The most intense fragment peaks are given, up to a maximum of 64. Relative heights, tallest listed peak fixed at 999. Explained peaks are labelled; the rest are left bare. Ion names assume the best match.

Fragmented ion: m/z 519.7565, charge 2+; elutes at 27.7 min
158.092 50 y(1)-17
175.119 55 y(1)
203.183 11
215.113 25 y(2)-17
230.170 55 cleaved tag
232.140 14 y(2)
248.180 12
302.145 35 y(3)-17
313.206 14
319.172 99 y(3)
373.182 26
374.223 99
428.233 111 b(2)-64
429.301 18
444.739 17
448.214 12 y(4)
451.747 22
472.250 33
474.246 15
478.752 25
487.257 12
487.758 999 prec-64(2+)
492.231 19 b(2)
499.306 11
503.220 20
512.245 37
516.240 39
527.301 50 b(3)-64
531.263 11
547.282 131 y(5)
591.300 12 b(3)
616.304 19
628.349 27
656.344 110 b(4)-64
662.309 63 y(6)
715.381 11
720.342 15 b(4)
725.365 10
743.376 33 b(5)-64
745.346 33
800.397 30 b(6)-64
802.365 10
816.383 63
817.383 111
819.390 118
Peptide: [TMT6plex]-M[Oxidation]DVESGR 0.99
Formula: C38[13C]4H72N11[15N]O16S
Error: -2.9 ppm
Share of listed intensity explained: 70%
From protein: Bent, isoform F (bt, D1YSG0)
Protein positions: 4225-4231
Organism: Drosophila melanogaster
Order not shown by the fragments: none

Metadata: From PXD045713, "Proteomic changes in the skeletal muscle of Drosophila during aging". This sample is of Drosophila melanogaster origin. Conditions of this sample: run type: fraction series; strain: w1118; material: thorax (skeletal muscle), male; mixed conditions: age 1 week and 8 weeks; fraction: 2. The protease here was trypsin. Data were collected with HCD fragmentation on Orbitrap Fusion.